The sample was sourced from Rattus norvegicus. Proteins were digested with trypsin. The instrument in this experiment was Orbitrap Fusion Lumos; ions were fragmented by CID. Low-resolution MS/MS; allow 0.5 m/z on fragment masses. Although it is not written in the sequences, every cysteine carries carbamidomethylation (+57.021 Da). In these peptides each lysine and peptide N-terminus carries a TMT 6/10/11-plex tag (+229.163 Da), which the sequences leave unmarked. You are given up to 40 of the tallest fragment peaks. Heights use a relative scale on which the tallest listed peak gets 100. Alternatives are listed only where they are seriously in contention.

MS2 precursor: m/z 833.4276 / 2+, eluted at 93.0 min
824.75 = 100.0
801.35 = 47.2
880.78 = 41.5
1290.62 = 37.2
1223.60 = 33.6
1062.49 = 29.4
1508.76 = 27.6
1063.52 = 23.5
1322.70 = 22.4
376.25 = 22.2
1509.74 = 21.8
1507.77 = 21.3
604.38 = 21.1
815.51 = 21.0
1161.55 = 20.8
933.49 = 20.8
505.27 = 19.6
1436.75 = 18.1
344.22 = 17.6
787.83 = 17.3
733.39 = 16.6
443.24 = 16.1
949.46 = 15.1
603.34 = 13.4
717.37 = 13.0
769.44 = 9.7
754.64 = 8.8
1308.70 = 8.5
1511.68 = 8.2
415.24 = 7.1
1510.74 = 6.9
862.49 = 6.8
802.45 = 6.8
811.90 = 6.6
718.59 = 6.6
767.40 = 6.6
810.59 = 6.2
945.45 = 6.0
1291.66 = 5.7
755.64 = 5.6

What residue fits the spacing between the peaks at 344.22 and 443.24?
Delta = 99.02; match: valine (V) (residue mass 99.07).

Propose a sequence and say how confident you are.
NVCNSEEVEK
Confidence: 99%

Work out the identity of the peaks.
b1 344.22
y1 376.25
a2 415.24
b2 443.24
y2 505.27
b3 603.34
y3 604.38
b4 717.37
y4 733.39
p-H2O²⁺ 824.75
y5 862.49
b6 933.49
y6 949.46
b7 1062.49
y7 1063.52
b8 1161.55
y8 1223.60
b9 1290.62
b9 13C 1291.66
y9 1322.70

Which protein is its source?
D-beta-hydroxybutyrate dehydrogenase, mitochondrial (Bdh1, P29147), residues 113 to 122.